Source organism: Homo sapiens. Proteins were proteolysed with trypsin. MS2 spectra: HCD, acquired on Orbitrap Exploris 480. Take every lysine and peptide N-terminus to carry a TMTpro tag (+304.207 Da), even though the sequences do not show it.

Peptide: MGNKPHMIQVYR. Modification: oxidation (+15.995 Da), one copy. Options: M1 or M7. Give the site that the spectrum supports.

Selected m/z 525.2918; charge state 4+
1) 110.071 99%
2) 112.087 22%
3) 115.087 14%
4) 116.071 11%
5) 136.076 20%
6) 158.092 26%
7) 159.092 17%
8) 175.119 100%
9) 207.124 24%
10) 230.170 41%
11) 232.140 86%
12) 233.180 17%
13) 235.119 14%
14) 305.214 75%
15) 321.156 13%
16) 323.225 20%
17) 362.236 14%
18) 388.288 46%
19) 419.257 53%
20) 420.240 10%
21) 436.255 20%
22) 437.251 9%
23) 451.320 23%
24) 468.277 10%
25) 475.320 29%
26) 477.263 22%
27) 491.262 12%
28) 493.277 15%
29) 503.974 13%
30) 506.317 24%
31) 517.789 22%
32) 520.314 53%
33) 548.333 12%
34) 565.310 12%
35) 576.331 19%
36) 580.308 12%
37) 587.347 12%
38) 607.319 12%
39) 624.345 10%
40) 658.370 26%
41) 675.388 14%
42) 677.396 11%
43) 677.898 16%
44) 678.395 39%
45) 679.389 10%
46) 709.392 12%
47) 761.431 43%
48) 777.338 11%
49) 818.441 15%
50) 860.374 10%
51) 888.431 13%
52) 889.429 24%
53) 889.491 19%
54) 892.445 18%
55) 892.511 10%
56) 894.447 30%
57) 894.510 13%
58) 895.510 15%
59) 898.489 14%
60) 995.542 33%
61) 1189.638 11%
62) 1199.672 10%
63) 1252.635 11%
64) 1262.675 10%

M7, not M1, is consistent with b1 at 436.255, b2 at 493.277 and b4++ at 520.314. The modified site is M7, giving MGNKPHM[+15.9949]IQVYR.

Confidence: 99%
Annotated peaks: 175.12: y1 | 110.07: H immonium | 305.21: tag ion | 520.31: b4++ | 761.43: y6-CH4SO | 678.40: y5 | 995.54: y8-CH4SO | 158.09: y1-NH3 | 112.09: R-NH3 immonium | 136.08: Y immonium | 436.26: b1 | 493.28: b2 | 898.49: y7-CH4SO | 321.16: y2-NH3 | 565.31: y4 | 607.32: b3 | 437.25: y3